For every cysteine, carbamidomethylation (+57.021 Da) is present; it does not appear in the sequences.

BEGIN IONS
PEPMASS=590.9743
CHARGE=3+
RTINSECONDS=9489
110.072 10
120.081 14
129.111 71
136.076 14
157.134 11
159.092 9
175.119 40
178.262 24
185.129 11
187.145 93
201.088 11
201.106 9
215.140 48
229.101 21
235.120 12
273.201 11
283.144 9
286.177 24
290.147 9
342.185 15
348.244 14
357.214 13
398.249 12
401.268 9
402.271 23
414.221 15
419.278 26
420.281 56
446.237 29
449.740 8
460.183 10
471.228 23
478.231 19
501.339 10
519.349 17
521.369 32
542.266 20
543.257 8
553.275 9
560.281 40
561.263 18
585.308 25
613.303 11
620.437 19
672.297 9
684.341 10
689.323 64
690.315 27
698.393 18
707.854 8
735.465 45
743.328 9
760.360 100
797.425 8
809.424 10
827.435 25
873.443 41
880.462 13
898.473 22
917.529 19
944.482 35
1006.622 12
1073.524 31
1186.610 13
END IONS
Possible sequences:
1. TLAAPMIEALAENGVDR 0.99
Mass error: +1.6 ppm
Bonds covered: 13 of 16
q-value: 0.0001
Protein: Coproporphyrinogen-III oxidase (hemNf, Q2JYC8)
Residues: 146-162
Neutral mass: 1769.901 Da
Residues whose order the peaks leave open: T1-L2, P5-M6, G14-V15
Ions assigned: 157.134 LA-28 internal | 175.119 y1 | 185.129 LA internal | 187.145 a2 | 201.088 EA internal | 201.106 PM-28 internal | 215.140 b2 | 229.101 PM internal | 286.177 b3 | 290.147 y2 | 342.185 PMI internal | 357.214 b4 | 446.237 y4 | 471.228 PMIE internal | 542.266 y5-18 | 543.257 y5-17 | 560.281 y5 | 585.308 b6 | 672.297 y6-17 | 689.323 y6 | 698.393 b7 | 707.854 y13^2+ | 743.328 y7-17 | 760.360 y7 | 809.424 b8-18 | 827.435 b8 | 873.443 y8 | 880.462 b9-18 | 898.473 b9 | 944.482 y9 | 1073.524 y10 | 1186.610 y11

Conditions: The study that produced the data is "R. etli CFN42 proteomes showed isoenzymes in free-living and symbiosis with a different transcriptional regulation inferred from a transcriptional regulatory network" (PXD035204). Taxon: Rhizobium etli CFN 42. The sample: strain: CFN42; material: free-living cells; setting: free-living culture; time: 6 h growth; medium: minimal medium with ammonium chloride and succinate. Enzymatic digestion was performed using trypsin. Instrument and fragmentation method: LTQ, HCD.